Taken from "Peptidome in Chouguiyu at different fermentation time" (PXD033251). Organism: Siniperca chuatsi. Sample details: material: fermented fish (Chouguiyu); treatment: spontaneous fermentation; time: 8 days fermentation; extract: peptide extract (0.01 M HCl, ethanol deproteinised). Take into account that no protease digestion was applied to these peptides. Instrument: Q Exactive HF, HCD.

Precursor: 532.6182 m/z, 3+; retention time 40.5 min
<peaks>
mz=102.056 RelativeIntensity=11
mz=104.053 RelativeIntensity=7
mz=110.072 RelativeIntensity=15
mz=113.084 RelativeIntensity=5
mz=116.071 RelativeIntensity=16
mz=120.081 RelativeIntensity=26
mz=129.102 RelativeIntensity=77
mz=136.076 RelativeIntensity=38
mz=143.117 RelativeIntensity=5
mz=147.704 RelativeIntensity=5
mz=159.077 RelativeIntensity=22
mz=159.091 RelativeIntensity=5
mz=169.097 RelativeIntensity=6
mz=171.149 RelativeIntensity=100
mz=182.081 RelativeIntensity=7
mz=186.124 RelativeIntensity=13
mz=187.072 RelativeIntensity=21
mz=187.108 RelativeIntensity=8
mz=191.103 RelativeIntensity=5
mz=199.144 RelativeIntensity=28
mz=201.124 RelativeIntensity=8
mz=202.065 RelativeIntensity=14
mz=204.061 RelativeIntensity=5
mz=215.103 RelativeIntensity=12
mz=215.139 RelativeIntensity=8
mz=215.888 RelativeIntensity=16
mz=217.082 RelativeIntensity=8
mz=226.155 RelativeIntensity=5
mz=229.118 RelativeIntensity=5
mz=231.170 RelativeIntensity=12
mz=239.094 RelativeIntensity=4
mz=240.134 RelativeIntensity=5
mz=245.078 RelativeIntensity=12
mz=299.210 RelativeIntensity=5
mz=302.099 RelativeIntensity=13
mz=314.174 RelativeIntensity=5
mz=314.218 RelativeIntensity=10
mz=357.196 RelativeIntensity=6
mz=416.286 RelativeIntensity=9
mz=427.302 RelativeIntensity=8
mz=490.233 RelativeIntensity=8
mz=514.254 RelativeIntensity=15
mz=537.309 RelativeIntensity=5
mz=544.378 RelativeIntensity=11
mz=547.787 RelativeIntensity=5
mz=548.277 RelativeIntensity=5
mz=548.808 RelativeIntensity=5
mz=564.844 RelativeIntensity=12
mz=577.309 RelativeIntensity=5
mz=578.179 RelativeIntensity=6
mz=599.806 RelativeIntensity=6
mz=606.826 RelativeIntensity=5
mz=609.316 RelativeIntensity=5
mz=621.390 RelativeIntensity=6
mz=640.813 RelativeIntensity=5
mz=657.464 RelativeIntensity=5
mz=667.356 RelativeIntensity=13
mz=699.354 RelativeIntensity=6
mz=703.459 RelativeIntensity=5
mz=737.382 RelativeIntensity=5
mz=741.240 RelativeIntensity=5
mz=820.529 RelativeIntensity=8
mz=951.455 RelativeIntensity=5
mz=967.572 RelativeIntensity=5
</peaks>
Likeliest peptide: VVDADEM[Oxidation]YLKGKLV
Conf.: 99%
PTMs: oxidation on M7 | Theoretical neutral mass: 1594.8276 Da | Precursor mass error: +3.2 ppm | Matched intensity: 40% | Bond coverage: 9 of 13 | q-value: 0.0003
Peak assignments:
102.056,E immonium
104.053,M immonium
136.076,Y immonium
171.149,a2
199.144,b2
231.170,y2
299.210,LKG internal
302.099,DAD internal
314.174,b3
314.218,KGK internal
416.286,y4
427.302,LKGK internal
544.378,y5
548.808,y9^2+
657.464,y6
667.356,y12-CH4SO^2+
699.354,y12^2+
820.529,y7
967.572,y8